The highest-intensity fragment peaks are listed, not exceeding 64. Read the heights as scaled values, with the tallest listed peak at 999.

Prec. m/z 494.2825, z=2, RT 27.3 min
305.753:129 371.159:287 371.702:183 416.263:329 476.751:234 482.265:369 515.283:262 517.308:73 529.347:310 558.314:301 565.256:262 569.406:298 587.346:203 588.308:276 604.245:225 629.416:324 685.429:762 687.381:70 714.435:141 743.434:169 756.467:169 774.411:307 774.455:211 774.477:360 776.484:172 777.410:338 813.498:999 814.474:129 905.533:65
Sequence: SSGAGVLGLAR 0.99
Mods: none | Elemental formula: C41H74N14O14 | Monoisotopic mass: 986.5509 Da | Precursor error: -0.5 ppm | Explained intensity: 32% | Cleavages seen: 5 of 10 | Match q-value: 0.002 | Taxon: Chlamydomonas reinhardtii | Neutral mass: 986.550 Da | Order not fixed by the main ion series: G5-V6, G8-R11
Labelled peaks: y9 (813.50) | y7 (685.43) | y4 (416.26) | y5 (529.35) | y8 (756.47)

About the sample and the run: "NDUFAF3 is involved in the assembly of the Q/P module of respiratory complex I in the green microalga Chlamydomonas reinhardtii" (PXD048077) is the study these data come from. The sample originates from Chlamydomonas reinhardtii. The study asks how mitochondrial complex I, including the ferredoxin bridge and carbonic anhydrase domain, is assembled in Chlamydomonas reinhardtii, focusing on the assembly factor NDUFAF3. Mitochondria from a strain with C-terminally 3xFLAG-tagged NDUFAF3 were used for anti-FLAG immunoprecipitations, compared with wild-type mitochondria. Protein G immunoprecipitations with or without TYKY antibodies were also run, and interacting proteins were identified by mass spectrometry. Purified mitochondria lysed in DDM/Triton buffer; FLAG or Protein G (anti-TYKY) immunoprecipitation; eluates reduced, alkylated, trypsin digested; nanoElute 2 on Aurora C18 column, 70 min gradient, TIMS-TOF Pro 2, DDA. Sample conditions: material: purified mitochondria; extract: immunoprecipitation eluate. Protein cleavage by trypsin. Measured on Q Exactive.